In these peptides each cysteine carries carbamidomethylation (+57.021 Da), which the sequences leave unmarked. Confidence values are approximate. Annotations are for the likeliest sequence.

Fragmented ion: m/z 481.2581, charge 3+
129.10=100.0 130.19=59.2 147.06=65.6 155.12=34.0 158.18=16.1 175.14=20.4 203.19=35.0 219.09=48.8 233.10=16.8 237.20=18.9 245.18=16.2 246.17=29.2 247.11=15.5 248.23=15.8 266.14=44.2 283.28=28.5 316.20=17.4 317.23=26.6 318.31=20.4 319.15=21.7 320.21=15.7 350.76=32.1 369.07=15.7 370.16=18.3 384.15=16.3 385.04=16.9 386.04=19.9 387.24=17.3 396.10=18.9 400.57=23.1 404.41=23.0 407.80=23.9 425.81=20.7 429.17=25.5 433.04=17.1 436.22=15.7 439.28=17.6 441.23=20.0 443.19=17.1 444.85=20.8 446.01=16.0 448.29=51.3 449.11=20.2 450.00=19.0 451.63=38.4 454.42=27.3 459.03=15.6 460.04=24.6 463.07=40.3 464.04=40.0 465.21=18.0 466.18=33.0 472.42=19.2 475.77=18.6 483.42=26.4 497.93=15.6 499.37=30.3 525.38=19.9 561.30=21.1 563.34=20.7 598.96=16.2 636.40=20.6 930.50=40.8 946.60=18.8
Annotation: 147.06 (y1 +K), 246.17 (y2 +V), 317.23 (y3 +A), 448.29 (y4 +M), 561.30 (y5 +I), 930.50 (y9), 466.18 (y9++), 384.15 (b3 +M[Oxidation]VH), 441.23 (b8++), 497.93 (b9++ +I), 563.34 (b10++ +M), 598.96 (b11++ +A), 129.10 (y1-H2O), 219.09 (a2), 449.11 (y4 isotope)
Shortlist:
1. M[Oxidation]VHKPSGQIMAVK (98%)
Mods: oxidation on M1; Monoisotopic mass: 1440.7581 Da; Precursor mass error: -3.9 ppm; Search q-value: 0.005; Source protein: Dual specificity mitogen-activated protein kinase kinase 4 (MAP2K4, P45985); Position in protein: 119-131; Taxon: Homo sapiens; Measured neutral mass: 1440.752 Da

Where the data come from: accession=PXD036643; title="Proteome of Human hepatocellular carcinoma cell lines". The sample was taken from Homo sapiens. Experimental condition: run type: fraction series; strain: HCCLM3; material: cultured cells; health: hepatocellular carcinoma; medium: DMEM with 10% fetal bovine serum; extract: whole-cell lysate tryptic peptides, high-pH reversed-phase fractionated; fraction: 5. Cleaved with trypsin. Instrument used: Q Exactive HF. Fragmentation used: HCD. Fragment tolerance: 0.5 m/z.